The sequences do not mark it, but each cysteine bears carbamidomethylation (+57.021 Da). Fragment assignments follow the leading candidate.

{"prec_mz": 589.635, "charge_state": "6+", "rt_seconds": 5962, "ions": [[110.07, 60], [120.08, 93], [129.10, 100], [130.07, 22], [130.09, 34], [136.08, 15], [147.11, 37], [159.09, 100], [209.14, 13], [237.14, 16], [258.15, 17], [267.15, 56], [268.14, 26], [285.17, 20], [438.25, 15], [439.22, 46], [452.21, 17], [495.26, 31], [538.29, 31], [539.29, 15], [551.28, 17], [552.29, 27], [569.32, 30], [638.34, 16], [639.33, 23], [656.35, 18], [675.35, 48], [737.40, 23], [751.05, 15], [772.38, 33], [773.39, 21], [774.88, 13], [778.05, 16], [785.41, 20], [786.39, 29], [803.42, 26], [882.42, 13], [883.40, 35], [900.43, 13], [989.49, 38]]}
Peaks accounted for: 147.11 -> y_1 +K, 439.22 -> y_3 +YE, 538.29 -> y_4 +V, 675.35 -> y_5 +H, 803.42 -> y_6 +Q, 989.49 -> y_7 +W, 285.17 -> b_2 +QR, 569.32 -> b_6, 656.35 -> b_7 +S, 900.43 -> b_9 +ED, 778.05 -> b_21³⁺, 129.10 -> y_1-H2O, 130.09 -> y_1-NH3, 258.15 -> y_2-H2O, 785.41 -> y_6-H2O, 786.39 -> y_6-NH3, 268.14 -> b_2-NH3, 438.25 -> b_4-NH3, 552.29 -> b_6-NH3, 638.34 -> b_7-H2O, 639.33 -> b_7-NH3, 883.40 -> b_9-NH3, 209.14 -> HV-CO internal, 237.14 -> HV internal, 452.21 -> WQH internal, 551.28 -> VWQH internal, 110.07 -> H immonium, 120.08 -> F immonium, 136.08 -> Y immonium, 159.09 -> W immonium
Proposed peptide: QRLGGGSEDAKEIM[+15.9949]QHRFFAGIVWQHVYEK
Confidence: 90%
Bond coverage: 11 of 29
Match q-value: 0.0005
Protein match: RAC-alpha serine/threonine-protein kinase (AKT1, P31749)
Organism: Homo sapiens
Observed mass: 3531.766 Da
Order taken from the database: Q1-R2, L3-G6, E8-D9, A10-G21, I22-V23, Y28-E29

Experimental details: This one is from Homo sapiens. Digest: trypsin. Setup: Orbitrap Fusion Lumos, HCD.